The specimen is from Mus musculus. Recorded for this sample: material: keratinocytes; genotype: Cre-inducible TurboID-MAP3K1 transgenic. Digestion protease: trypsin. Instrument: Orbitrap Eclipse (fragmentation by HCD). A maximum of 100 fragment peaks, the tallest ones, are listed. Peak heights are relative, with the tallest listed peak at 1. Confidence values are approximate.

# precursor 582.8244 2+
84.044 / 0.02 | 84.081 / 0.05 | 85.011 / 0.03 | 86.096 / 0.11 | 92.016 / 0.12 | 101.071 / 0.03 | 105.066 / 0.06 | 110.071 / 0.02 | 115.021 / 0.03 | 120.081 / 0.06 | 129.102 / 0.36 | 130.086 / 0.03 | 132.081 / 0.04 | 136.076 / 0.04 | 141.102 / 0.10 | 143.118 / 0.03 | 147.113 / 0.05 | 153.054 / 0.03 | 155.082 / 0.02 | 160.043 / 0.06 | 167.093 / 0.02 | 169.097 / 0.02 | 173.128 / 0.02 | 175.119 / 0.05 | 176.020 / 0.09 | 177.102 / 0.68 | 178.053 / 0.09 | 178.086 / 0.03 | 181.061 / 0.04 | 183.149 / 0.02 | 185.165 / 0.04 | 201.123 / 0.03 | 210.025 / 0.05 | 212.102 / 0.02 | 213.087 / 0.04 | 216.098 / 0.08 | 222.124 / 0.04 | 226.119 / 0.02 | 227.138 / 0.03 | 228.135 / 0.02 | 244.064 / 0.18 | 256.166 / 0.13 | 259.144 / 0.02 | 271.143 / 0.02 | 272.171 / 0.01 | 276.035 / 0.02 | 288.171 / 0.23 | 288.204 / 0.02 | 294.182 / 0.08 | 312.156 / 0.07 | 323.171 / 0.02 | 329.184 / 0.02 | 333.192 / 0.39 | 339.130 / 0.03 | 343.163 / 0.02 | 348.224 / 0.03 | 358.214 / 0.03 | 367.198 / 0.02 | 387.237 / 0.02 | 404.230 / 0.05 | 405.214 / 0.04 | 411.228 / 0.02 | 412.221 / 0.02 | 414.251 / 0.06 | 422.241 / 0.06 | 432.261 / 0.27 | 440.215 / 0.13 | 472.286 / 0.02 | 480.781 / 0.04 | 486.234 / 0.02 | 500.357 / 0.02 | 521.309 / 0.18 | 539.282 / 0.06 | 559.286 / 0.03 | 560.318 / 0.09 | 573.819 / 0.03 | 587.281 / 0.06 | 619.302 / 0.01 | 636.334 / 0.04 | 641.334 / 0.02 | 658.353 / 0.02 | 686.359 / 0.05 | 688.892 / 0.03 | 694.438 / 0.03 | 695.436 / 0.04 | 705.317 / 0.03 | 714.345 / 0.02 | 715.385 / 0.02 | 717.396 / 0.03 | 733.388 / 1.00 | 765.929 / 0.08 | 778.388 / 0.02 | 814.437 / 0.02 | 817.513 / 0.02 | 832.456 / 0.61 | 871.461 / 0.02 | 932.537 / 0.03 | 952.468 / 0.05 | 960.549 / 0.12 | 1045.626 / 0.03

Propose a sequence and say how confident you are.
[Carbamidomethyl]-FKVPDVQFK (85%); else anything else (15%)

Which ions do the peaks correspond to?
147.113: y1, 294.182: y2, 422.241: y3, 521.309: y4, 636.334: y5, 733.388: y6, 367.198: y6++, 832.456: y7, 960.549: y8, 480.781: y8++, 333.192: b2, 432.261: b3, 871.461: b7, 129.102: y1-H2O, 130.086: y1-NH3, 404.230: y3-H2O, 405.214: y3-NH3, 715.385: y6-H2O, 414.251: b3-H2O, 177.102: a1, 573.819: parent-H2O++, 213.087: int PD, 228.135: int VQ, 312.156: int VPD, 343.163: int DVQ, 440.215: int PDVQ, 587.281: int PDVQF, 84.044: Q-NH3 immonium, 84.081: K-NH3 immonium, 101.071: Q immonium, 120.081: F immonium

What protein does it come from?
AHNAK nucleoprotein (Ahnak, E9Q616), residues 4285 to 4293.

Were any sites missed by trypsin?
1, C-terminal to K2.

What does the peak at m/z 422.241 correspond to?
The peak at m/z 422.241 comes from y3, that is, the last 3 residues (QFK), charge 1+.

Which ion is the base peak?
The identity of the m/z 733.388 peak is y6: the last 6 residues (PDVQFK), charge 1+.